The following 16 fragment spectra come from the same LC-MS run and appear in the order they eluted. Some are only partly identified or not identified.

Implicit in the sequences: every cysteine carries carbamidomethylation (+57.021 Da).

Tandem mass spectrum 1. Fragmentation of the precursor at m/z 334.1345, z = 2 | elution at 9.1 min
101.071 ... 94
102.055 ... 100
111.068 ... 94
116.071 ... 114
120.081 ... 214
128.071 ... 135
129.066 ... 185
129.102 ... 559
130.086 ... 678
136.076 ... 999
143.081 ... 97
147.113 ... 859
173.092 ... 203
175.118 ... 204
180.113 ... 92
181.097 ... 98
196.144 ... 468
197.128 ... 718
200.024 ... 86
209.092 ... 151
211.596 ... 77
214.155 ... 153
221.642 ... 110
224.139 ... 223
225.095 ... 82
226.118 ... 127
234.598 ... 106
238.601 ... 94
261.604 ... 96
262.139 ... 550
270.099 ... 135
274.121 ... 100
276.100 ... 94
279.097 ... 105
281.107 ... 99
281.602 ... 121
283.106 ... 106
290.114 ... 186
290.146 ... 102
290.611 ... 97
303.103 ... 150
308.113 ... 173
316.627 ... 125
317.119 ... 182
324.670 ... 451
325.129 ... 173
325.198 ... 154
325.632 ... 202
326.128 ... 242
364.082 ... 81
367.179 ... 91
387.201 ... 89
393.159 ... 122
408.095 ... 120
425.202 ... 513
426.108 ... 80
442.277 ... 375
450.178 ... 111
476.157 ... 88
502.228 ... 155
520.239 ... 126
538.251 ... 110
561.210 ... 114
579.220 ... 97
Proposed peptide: unassigned

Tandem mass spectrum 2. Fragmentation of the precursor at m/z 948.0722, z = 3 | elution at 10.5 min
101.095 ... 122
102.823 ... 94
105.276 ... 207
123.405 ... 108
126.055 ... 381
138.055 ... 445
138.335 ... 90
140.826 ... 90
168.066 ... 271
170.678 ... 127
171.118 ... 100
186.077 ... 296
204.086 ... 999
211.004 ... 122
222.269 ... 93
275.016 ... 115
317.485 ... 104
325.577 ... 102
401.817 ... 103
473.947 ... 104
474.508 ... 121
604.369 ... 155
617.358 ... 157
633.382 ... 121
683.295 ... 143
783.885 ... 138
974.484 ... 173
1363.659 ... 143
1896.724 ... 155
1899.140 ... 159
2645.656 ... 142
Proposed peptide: unidentified

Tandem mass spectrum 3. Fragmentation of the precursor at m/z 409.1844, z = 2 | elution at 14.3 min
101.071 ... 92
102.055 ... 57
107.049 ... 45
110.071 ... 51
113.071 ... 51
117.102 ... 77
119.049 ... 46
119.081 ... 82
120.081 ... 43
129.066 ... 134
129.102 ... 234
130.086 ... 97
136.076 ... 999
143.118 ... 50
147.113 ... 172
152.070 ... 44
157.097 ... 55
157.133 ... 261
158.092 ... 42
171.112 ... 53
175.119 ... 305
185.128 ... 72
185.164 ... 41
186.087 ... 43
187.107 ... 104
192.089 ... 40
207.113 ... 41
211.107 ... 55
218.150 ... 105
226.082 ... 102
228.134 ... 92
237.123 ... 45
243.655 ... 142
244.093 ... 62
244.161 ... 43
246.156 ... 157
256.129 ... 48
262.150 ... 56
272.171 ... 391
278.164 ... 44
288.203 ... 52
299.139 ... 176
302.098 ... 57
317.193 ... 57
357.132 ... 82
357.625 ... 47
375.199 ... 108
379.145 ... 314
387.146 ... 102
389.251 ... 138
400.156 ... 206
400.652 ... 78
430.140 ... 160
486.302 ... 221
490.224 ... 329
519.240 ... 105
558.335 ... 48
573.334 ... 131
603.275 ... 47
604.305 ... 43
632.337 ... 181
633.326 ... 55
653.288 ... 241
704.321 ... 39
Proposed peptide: none found

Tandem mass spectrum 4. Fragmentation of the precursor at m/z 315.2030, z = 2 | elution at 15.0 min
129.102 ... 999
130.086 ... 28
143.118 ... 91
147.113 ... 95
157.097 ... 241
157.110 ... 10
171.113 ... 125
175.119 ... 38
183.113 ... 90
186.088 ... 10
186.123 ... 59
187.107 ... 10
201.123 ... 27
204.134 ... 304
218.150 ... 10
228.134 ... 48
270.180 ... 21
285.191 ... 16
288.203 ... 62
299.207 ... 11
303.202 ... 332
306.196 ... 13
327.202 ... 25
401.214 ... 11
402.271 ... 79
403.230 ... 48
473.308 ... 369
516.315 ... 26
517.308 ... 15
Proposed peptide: GVAVVGK
ID confidence: fairly high, 85%
Monoisotopic mass: 628.3908 Da
Protein's organism: Marchantia polymorpha
Residues the ladder does not order: G1-V2
Peak labels: 147.113 is y1 | 204.134 is y2 | 303.202 is y3 | 402.271 is y4 | 473.308 is y5 | 157.097 is b2 | 228.134 is b3 | 327.202 is b4 | 130.086 is y1-NH3 | 186.123 is y2-H2O | 187.107 is y2-NH3 | 285.191 is y3-H2O | 129.102 is a2 | 299.207 is a4 | 306.196 is parent-H2O^2 | 143.118 is int. VA-CO | 171.113 is int. VA | 270.180 is int. VAV

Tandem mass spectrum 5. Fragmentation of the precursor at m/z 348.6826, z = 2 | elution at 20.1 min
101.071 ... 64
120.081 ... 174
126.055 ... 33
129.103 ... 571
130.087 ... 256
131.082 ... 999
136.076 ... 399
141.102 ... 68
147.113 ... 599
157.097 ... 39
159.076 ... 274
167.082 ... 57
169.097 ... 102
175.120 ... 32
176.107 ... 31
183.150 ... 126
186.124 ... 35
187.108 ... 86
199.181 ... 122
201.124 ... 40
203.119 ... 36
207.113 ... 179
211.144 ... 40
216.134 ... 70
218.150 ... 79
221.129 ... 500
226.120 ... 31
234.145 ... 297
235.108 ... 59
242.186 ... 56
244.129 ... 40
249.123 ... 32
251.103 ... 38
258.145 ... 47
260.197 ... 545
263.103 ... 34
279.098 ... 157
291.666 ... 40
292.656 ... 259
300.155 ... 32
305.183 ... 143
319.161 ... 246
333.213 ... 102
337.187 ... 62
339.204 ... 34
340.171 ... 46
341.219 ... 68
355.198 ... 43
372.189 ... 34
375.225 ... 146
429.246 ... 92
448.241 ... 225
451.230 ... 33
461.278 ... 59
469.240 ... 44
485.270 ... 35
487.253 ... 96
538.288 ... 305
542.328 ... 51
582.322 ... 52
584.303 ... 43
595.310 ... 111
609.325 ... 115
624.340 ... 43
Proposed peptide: unassigned

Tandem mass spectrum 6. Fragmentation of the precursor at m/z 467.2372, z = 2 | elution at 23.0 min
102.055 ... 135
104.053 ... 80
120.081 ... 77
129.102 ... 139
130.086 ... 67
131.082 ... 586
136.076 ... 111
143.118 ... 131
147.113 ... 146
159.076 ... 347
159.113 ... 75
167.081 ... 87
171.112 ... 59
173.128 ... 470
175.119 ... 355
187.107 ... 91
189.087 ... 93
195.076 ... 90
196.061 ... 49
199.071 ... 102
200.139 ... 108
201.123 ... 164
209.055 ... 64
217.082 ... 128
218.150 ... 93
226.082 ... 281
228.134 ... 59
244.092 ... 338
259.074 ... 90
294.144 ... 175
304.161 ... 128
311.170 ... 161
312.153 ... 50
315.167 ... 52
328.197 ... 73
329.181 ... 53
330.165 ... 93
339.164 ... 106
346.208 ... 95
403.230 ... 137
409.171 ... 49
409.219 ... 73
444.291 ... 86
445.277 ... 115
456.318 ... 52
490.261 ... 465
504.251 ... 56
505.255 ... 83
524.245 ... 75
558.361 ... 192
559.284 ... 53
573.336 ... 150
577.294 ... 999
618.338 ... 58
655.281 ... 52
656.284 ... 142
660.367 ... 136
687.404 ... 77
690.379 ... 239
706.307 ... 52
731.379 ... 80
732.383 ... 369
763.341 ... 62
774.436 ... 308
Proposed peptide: ENISSVER
ID confidence: high, 98%
Monoisotopic mass: 932.4563 Da
Residues the ladder does not order: E1-N2
Peak labels: 175.119 is y1 | 304.161 is y2 | 403.230 is y3 | 490.261 is y4 | 577.294 is y5 | 690.379 is y6 | 244.092 is b2 | 559.284 is y5-H2O | 226.082 is b2-H2O | 339.164 is b3-H2O | 102.055 is a1 | 329.181 is a3 | 315.167 is int. NIS

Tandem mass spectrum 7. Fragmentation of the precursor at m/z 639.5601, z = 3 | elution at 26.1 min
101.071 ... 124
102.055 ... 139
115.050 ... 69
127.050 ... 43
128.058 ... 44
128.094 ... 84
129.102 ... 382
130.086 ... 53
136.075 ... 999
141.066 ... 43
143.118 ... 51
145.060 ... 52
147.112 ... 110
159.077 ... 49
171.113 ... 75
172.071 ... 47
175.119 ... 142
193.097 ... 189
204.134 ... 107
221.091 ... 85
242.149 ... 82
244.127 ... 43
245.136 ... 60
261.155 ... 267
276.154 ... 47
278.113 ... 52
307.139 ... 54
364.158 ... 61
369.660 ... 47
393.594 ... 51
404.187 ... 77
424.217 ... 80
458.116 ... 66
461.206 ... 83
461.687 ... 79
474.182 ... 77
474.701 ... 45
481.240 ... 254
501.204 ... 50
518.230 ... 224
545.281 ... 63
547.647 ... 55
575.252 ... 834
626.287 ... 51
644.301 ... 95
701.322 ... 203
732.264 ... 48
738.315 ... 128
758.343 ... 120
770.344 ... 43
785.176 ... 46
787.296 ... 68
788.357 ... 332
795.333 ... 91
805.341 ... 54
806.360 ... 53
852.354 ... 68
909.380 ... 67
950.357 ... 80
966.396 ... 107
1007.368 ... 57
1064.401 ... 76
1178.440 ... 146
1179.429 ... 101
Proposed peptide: no confident match

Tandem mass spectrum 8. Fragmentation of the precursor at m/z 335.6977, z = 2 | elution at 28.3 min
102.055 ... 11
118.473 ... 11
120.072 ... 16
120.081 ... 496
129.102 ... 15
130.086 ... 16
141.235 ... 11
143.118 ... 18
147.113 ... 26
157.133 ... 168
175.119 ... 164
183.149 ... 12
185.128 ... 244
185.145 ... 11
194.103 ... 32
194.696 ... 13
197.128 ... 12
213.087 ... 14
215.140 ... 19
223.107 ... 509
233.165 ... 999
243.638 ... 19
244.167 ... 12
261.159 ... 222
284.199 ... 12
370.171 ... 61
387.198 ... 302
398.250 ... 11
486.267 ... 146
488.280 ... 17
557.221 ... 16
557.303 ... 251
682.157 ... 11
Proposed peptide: LAPGQGK
ID confidence: very low, 30%
Peak labels: 147.113 is y1 | 486.267 is y5 | 243.638 is y5^2 | 557.303 is y6 | 185.128 is b2 | 129.102 is y1-H2O | 130.086 is y1-NH3 | 157.133 is a2

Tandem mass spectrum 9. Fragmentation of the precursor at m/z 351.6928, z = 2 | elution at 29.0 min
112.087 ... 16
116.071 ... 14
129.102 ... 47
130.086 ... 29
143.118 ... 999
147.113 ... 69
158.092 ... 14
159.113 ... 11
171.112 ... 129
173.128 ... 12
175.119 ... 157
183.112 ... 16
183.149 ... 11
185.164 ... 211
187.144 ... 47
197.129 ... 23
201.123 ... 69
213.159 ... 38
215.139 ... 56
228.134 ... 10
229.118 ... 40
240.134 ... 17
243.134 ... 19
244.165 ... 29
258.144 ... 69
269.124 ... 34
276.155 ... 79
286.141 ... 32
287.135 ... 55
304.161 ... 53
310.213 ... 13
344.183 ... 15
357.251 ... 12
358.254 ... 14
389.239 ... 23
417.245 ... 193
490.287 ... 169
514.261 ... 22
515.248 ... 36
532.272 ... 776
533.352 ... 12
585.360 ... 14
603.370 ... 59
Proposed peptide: not identified

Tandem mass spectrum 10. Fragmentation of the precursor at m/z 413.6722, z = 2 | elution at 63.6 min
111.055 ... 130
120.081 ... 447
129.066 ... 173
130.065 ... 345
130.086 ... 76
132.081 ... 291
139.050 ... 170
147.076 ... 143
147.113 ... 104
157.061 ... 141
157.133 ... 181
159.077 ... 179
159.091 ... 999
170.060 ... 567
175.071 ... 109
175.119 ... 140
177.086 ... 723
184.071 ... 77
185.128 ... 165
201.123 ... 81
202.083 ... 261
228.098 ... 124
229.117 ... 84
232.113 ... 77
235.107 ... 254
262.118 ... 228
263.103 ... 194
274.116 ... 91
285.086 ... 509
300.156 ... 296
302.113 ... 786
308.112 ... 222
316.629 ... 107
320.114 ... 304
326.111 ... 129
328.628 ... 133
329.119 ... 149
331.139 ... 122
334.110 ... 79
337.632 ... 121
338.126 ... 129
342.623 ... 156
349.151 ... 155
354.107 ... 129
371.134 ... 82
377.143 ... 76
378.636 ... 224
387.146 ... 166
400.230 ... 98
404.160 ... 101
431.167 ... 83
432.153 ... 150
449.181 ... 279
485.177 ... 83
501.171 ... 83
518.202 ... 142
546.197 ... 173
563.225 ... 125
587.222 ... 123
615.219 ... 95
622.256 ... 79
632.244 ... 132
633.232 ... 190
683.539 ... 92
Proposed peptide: WDFNSSA
ID confidence: low, 40%
Peak labels: 177.086 is y2 | 302.113 is b2 | 449.181 is b3 | 563.225 is b4 | 159.077 is y2-H2O | 622.256 is y6-H2O | 431.167 is b3-H2O | 546.197 is b4-NH3 | 632.244 is b5-H2O | 633.232 is b5-NH3 | 274.116 is a2 | 331.139 is int. FNS-H2O | 349.151 is int. FNS | 377.143 is int. DFN | 120.081 is Imm-F | 159.091 is Imm-W

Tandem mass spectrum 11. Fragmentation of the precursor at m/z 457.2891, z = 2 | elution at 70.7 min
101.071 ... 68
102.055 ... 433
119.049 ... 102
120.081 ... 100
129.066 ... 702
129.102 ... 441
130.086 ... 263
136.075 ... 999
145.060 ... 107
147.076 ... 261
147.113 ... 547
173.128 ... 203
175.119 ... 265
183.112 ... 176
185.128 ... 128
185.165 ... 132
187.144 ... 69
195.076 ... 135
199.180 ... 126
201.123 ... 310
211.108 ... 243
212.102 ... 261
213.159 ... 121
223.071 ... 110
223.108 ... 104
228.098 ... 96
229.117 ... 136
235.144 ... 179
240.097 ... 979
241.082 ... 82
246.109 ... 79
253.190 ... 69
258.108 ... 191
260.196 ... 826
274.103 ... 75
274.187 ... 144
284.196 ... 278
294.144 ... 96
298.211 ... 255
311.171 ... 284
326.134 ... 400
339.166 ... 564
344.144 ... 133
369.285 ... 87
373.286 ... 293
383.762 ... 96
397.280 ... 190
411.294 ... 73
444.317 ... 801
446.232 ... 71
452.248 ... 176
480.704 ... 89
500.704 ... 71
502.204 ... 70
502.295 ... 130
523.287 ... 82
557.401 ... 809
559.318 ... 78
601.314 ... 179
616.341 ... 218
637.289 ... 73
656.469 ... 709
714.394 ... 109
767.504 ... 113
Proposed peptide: EQVLAILK
ID confidence: high, 98%
Monoisotopic mass: 912.5644 Da
Residues the ladder does not order: E1-Q2, A5-I6
Peak labels: 147.113 is y1 | 260.196 is y2 | 444.317 is y4 | 557.401 is y5 | 656.469 is y6 | 258.108 is b2 | 129.102 is y1-H2O | 130.086 is y1-NH3 | 767.504 is y7-NH3 | 240.097 is b2-H2O | 241.082 is b2-NH3 | 339.166 is b3-H2O | 452.248 is b4-H2O | 523.287 is b5-H2O | 102.055 is a1 | 185.128 is int. LA | 185.165 is int. VL-CO | 213.159 is int. VL | 284.196 is int. VLA | 298.211 is int. LAI | 397.280 is int. VLAI | 411.294 is int. LAIL | 101.071 is Imm-Q

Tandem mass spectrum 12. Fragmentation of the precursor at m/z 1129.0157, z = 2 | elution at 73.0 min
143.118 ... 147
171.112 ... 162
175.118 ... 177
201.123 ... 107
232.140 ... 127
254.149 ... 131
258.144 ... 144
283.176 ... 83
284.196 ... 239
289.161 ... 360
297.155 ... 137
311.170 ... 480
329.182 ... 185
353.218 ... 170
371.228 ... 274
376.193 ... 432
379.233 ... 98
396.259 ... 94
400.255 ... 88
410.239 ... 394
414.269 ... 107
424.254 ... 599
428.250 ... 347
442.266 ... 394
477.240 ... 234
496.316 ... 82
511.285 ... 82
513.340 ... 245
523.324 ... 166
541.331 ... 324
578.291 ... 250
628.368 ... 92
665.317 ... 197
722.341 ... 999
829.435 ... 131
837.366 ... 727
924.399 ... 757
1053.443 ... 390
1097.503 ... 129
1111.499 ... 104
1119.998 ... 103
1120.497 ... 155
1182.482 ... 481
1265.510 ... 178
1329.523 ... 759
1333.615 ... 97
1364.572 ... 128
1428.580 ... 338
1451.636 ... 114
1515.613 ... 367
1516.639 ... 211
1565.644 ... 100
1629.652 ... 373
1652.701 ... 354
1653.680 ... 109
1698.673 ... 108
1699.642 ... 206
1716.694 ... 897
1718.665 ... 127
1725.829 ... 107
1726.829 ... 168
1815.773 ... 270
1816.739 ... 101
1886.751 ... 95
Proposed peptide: no confident match

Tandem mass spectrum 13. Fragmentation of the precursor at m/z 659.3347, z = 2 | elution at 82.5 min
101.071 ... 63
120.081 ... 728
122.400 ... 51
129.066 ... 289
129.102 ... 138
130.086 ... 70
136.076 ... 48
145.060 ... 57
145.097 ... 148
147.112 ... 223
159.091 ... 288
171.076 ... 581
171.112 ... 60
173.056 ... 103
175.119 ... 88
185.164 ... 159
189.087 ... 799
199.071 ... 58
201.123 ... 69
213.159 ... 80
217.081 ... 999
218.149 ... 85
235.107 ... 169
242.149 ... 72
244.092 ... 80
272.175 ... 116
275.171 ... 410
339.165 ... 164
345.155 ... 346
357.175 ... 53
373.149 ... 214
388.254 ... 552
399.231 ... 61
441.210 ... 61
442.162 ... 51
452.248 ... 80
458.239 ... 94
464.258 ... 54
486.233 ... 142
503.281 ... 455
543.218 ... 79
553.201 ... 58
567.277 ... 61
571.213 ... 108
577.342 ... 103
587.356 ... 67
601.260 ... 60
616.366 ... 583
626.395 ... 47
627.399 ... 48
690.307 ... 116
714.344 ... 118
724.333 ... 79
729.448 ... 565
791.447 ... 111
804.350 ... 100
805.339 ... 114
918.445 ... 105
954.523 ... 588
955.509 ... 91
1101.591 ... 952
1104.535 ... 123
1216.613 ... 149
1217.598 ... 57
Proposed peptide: unknown

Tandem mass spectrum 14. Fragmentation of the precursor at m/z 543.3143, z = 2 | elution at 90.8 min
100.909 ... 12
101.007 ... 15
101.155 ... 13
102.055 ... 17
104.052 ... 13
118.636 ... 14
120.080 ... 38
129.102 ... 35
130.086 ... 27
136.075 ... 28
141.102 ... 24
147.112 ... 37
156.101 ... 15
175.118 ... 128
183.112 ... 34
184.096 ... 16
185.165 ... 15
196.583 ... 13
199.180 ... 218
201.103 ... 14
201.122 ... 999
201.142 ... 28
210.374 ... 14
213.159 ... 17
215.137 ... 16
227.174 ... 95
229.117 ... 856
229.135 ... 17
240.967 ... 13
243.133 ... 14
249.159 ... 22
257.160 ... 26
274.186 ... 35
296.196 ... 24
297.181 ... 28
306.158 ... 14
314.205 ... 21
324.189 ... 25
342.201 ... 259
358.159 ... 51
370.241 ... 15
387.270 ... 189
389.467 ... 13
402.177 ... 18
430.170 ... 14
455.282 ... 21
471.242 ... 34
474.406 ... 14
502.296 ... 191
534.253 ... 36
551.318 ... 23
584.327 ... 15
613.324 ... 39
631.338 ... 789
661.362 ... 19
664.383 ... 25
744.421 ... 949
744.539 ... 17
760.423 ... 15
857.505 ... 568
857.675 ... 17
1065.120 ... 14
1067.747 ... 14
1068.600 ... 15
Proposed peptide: DLLIEDLVR
ID confidence: medium, 80%
Other contenders: LDILEDIVR [very low, 15%]
The fragments do not clearly separate these candidates.
Peak labels for the first candidate: 175.118 is y1 | 274.186 is y2 | 387.270 is y3 | 502.296 is y4 | 631.338 is y5 | 744.421 is y6 | 857.505 is y7 | 229.117 is b2 | 342.201 is b3 | 455.282 is b4 | 584.327 is b5 | 257.160 is y2-NH3 | 370.241 is y3-NH3 | 613.324 is y5-H2O | 324.189 is b3-H2O | 201.122 is a2 | 314.205 is a3 | 185.165 is int. LV-CO | 199.180 is int. LL-CO | 213.159 is int. LV | 215.137 is int. IE-CO | 227.174 is int. LL | 243.133 is int. IE | 358.159 is int. IED | 471.242 is int. LIED | 102.055 is Imm-E

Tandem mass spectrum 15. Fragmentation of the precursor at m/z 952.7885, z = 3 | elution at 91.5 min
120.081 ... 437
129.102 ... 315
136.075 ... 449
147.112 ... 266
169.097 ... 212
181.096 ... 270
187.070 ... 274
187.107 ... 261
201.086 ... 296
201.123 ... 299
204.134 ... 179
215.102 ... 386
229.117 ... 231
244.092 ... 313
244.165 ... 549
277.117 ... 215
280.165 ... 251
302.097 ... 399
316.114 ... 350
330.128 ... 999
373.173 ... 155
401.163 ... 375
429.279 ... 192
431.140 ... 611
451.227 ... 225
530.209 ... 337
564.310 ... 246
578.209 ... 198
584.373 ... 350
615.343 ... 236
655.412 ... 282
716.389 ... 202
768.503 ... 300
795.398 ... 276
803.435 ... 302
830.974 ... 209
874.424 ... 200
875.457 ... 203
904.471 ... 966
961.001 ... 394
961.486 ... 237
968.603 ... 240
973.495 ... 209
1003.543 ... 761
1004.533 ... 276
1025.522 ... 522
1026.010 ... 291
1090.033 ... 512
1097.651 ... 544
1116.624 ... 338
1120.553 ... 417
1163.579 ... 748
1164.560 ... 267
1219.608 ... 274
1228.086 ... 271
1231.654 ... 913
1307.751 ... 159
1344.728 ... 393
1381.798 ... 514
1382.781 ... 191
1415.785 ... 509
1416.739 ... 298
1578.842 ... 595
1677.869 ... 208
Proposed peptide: none found
Part of the spectrum fits: VDDAEFEENEVYAIDIVTSTGEGKPK (3+, m/z 952.46): 147.112 is y1 | 215.102 is b2 | 244.165 is y2 | 330.128 is b3 | 401.163 is b4 | 429.279 is y4 | 530.209 is b5 | 615.343 is y6 | 716.389 is y7 | 904.471 is y9 | 1003.543 is y10 | 1116.624 is y11 | 1231.654 is y12 | 1344.728 is y13 | 1578.842 is y15

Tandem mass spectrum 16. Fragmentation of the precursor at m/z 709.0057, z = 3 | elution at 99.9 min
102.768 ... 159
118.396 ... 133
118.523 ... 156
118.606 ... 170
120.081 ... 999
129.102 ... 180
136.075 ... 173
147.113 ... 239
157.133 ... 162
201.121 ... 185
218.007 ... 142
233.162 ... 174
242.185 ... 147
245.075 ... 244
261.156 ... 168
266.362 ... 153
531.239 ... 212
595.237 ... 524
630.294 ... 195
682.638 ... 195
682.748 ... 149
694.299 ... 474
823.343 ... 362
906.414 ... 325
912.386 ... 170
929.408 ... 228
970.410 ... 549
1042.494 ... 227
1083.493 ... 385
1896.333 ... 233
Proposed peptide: DENTGLVEAIIFEVADM[+15.9949]DK
ID confidence: fairly high, 90%
Monoisotopic mass: 2123.9933 Da
Residues the ladder does not order: D1-E2, N3-A9, A15-D18
Peak labels: 147.113 is y1 | 595.237 is y5 | 694.299 is y6 | 823.343 is y7 | 970.410 is y8 | 1083.493 is y9 | 245.075 is b2 | 929.408 is b9 | 1042.494 is b10 | 129.102 is y1-H2O | 531.239 is y5-CH4SO | 906.414 is y8-CH4SO | 912.386 is b9-NH3 | 233.162 is int. IF-CO | 261.156 is int. IF | 120.081 is Imm-F

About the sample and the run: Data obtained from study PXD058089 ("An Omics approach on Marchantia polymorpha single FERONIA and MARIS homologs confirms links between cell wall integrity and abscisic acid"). Derived from Marchantia polymorpha. Sample conditions: run type: fraction series; material: thallus with rhizoids; pooled conditions: Tak-1, Tak-2, Mpfer-1, Mpmri-1; extract: strong cation exchange fractionation; fraction: SCX fraction 5. Enzyme used for proteolysis: trypsin. MS instrument: Q Exactive Plus | fragmentation: HCD.